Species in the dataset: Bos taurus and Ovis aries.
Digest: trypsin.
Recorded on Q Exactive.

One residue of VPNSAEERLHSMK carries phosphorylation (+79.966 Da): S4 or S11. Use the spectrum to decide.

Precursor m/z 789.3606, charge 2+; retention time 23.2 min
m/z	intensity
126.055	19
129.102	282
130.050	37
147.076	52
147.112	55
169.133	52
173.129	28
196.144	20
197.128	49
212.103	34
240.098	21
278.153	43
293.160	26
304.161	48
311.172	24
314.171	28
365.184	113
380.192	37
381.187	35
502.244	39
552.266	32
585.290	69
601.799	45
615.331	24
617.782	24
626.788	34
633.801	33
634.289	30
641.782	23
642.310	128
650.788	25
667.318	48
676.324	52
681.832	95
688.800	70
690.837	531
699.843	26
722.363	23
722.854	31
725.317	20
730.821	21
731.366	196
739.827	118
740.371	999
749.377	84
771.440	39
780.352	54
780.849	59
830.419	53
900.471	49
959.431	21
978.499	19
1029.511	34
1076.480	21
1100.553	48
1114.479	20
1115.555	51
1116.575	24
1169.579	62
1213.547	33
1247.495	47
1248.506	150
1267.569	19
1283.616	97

Looking at y3 at 365.184, y7 at 900.471 and y9 at 1100.553, the match is with S4, not with S11. Modification site S4, peptide VPNS[Phospho]AEERLHSMK.

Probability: 0.99
Ion assignments: y1-H2O (129.102), y1 (147.112), a2 (169.133), b2 (197.128), PN internal (212.103), y2 (278.153), b3-H2O (293.160), b3 (311.172), y3 (365.184), b4-H3PO4 (380.192), y4 (502.244), y10-H3PO4 2+ (585.290), b11-H3PO4 2+ (601.799), y5 (615.331), y10 2+ (634.289), b11-H2O 2+ (641.782), y11-H3PO4 2+ (642.310), b11 2+ (650.788), b12-H3PO4 2+ (667.318), y12-H3PO4 2+ (690.837), y12-H2O 2+ (730.821), y12 2+ (739.827), prec-H3PO4 2+ (740.371), y6 (771.440), prec-H2O 2+ (780.352), prec-NH3 2+ (780.849), y7 (900.471), b9-H3PO4 (978.499), y8 (1029.511), b9 (1076.480), y9 (1100.553), b10-H3PO4 (1115.555), y10-H3PO4 (1169.579), b10 (1213.547), y10 (1267.569), y11-H3PO4 (1283.616)